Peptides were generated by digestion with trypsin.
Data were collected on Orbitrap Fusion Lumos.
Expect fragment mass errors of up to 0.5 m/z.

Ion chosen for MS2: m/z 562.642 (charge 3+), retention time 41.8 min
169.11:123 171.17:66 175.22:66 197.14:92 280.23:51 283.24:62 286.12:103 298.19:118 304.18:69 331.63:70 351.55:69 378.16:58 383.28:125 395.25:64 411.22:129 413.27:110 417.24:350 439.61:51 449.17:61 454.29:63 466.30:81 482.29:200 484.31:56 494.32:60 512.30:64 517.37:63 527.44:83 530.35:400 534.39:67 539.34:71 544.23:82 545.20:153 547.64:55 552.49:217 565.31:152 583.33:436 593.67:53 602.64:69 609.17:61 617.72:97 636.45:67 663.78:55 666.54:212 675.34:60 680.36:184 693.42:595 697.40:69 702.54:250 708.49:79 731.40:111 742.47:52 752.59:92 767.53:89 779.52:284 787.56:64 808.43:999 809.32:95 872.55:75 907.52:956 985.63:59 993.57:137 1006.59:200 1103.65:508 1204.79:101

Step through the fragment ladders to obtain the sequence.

Neutral mass 1684.904 Da (precursor m/z 562.642, 3+).

y ions read from the C-terminal end; the starting point is water plus a proton (19.018):
y1 175.22: +156.20 = R
y2 304.18: +128.96 = E
y3 417.24: +113.06 = L/I
y4 530.35: +113.11 = L/I
y5 693.42: +163.07 = Y
y6 808.43: +115.01 = D
y7 907.52: +99.09 = V
y8 1006.59: +99.07 = V
y9 1103.65: +97.06 = P
y10 1204.79: +101.14 = T
Going from the last y ion to the whole peptide (MH+): 481.12 = a gap, not read here

Take a proton (1.007) as the start and read the b series from the N-terminus:
b2 171.17: +170.16 = a gap (could be A + V, or G + L/I, in either order)
b3 286.12: +114.95 = D
b4 383.28: +97.16 = P
b5 482.29: +99.01 = V
b6 583.33: +101.04 = T
b7 680.36: +97.03 = P
b8 779.52: +99.16 = V
b10 993.57: +214.05 = a gap (could be D + V, or L/I + T, in either order)

From these steps alone: [170.16]DPVTPVVDYLLER. L is written for L/I.

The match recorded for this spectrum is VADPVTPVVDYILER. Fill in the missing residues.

170.16 Da is VA, whose residues add up to 170.106.
The whole peptide comes to 1684.904 Da, against 1684.904 measured.

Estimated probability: 99%
Annotated peaks: b2+ at 171.17; y1+ at 175.22; b3+ at 286.12; y2+ at 304.18; b4+ at 383.28; y3+ at 417.24; b5+ at 482.29; y4-H2O+ at 512.30; y4+ at 530.35; y9++ at 552.49; b6-H2O+ at 565.31; b6+ at 583.33; y5-H2O+ at 675.34; b7+ at 680.36; y5+ at 693.42; b8+ at 779.52; y6+ at 808.43; y6+ isotope at 809.32; y7+ at 907.52; b10+ at 993.57; y8+ at 1006.59; y9+ at 1103.65; y10+ at 1204.79